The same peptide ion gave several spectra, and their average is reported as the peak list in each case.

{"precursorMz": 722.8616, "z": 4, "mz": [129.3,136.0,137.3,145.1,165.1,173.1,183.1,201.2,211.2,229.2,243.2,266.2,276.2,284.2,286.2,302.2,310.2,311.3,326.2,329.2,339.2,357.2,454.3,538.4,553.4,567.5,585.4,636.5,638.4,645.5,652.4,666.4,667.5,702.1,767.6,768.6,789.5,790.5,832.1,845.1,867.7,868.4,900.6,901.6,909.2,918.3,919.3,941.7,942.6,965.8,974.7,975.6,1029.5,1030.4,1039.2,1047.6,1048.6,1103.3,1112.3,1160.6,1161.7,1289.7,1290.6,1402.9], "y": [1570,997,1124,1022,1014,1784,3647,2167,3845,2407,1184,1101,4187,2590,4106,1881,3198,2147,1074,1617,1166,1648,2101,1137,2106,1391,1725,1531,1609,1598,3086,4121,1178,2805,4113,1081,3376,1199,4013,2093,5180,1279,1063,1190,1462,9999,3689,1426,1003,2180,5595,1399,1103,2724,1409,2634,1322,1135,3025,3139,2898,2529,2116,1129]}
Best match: IDGAPLVFQLTAEMIELEEHGSSHHK
Reliability: near certain, 99%
Mods: none
Intensity explained: 65%
Cleavages seen: 17 of 25
Residues the ladder does not order: I1-D2, F8-Q9, L10-T11, G21-H24, H25-K26
Peak assignments:
ion	m/z
y2 +HK	284.2
y6	652.4
y7 +H	789.5
y9 +EE	1047.6
y10 +L	1160.6
y11 +E	1289.7
y11++	645.5
y12 +I	1402.9
y12++	702.1
y13++ +M	767.6
y14++ +E	832.1
y15++ +A	867.7
y17++ +LT	974.7
y19++ +FQ	1112.3
y22+++ +PLV	845.1
b2 +ID	229.2
b3 +G	286.2
b4 +A	357.2
b5 +P	454.3
b6 +L	567.5
b7 +V	666.4
b9 +FQ	941.7
y2-H2O	266.2
y8-H2O	900.6
b4-H2O	339.2
a2	201.2
a4	329.2
a7	638.4
b2-H2O or y3++	211.2
y16++ or y8	918.3
y9-H2O or y18-H2O++	1029.5
b7 M+1	667.5
y7 M+1	790.5
b9 M+1	942.6
y9 M+1	1048.6
y11 M+1	1290.6

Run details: The sample analysed here came from Zea mays. Which fragmentation method? HCD. Fragments were measured at unit resolution, so match them within 0.5 m/z.